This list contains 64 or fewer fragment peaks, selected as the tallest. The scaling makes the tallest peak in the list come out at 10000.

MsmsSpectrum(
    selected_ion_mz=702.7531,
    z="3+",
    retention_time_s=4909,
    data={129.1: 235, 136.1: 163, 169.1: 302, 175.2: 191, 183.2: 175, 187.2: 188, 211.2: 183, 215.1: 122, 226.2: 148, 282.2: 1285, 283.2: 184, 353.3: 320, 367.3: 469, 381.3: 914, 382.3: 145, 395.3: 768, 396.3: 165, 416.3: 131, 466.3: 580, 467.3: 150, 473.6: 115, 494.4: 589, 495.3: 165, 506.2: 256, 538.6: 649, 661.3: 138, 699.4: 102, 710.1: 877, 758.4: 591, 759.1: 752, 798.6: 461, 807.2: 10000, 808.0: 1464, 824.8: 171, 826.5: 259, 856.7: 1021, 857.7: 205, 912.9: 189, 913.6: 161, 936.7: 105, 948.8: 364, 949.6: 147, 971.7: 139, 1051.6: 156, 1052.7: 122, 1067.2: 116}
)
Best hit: LPALVPPPPPALRELELQR (near certain)
Modifications: none
Theoretical neutral mass: 2105.2361 Da
Precursor mass error: +0.7 ppm
Explained intensity: 68%
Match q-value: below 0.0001
From protein: Unconventional myosin-XVIIIa (Myo18a, Q9JMH9)
Protein positions: 207-225
Neutral mass: 2105.237 Da
Residues whose order the peaks leave open: L1-P2, P8-R19
Marked peaks: 807.2 y14^2; 282.2 b3; 856.7 y15^2; 710.1 y12^2; 395.3 b4; 538.6 y14^3; 758.4 y13^2; 494.4 b5; 466.3 a5; 367.3 a4; 948.8 y17^2; 506.2 y13^3; 396.3 b4+i; 495.3 b5+i

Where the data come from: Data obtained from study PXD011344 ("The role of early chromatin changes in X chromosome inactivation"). The sample was taken from Mus musculus. enzyme=trypsin. Mass spectrometer: Orbitrap Fusion. Fragmentation method: HCD. The fragment scans are low resolution (about ±0.5 m/z).